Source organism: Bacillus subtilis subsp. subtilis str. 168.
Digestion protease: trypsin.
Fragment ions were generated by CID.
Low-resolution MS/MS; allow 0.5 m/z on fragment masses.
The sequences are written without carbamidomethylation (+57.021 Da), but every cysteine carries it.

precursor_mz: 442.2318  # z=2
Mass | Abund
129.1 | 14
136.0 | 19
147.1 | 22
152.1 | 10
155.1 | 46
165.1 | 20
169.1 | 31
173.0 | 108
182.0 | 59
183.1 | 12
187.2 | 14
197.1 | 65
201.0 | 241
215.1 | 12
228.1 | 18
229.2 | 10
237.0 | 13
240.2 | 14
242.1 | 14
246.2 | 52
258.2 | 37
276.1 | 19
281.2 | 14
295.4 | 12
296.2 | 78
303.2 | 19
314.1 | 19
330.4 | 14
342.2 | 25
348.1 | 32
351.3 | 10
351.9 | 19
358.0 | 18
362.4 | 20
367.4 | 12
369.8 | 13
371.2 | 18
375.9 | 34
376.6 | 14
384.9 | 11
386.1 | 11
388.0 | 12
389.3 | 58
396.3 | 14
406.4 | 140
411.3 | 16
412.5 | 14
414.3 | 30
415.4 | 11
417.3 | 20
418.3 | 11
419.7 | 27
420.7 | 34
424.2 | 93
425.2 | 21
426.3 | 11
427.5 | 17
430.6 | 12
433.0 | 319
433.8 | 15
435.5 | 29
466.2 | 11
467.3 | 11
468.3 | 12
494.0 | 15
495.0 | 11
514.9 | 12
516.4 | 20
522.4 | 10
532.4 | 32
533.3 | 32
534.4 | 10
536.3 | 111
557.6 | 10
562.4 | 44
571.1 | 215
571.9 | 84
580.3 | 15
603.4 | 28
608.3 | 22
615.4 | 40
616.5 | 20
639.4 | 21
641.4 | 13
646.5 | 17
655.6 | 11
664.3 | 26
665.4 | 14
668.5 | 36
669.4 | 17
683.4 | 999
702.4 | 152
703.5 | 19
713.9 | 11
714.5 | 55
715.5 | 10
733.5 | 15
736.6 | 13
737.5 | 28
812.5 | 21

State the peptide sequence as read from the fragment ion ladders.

Precursor m/z 442.2318, charge 2+, neutral mass 882.449 Da.

y ladder as read from the C-terminus, with water plus a proton (19.018) as the base:
y1 147.1: +128.1 = K/Q
y3 389.3: +242.2 = a gap, perhaps E + L/I, or K/Q + N
y4 536.3: +147.0 = F
y5 683.4: +147.1 = F
y6 812.5: +129.1 = E
Final y -> MH+: 71.0 = A

b-ion ladder, read starting at the N-terminus, from a single proton (1.007):
b2 201.0: +200.0 = a gap, perhaps A + E, or L/I + S, or T + V
b3 348.1: +147.1 = F
b5 608.3: +260.2 = a gap, perhaps E + M, or F + L/I, or L/I + M(+15.99), or P + Y
The whole peptide (MH+ - H2O) lies 257.1 above the last b ion, matching a gap, perhaps A + W, or C(+57.02) + P, or E + K/Q, or R + T

Between the cleavages of b 608.3 and y 389.3, by the precursor mass: 113.1 = L/I
Between the cleavages of b 608.3 and y 147.1, by the precursor mass: 129.1 = E

Matched peptide: AEFFIEK. Calculated mass: 882.449 Da. The ladders do not distinguish L from I or K from Q.

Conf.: 0.99
Peak annotations: 147.1 = y1; 173.0 = a2; 201.0 = b2; 258.2 = y2-H2O; 342.2 = y5^2; 348.1 = b3; 389.3 = y3; 433.0 = precursor-H2O^2; 536.3 = y4; 608.3 = b5; 683.4 = y5; 812.5 = y6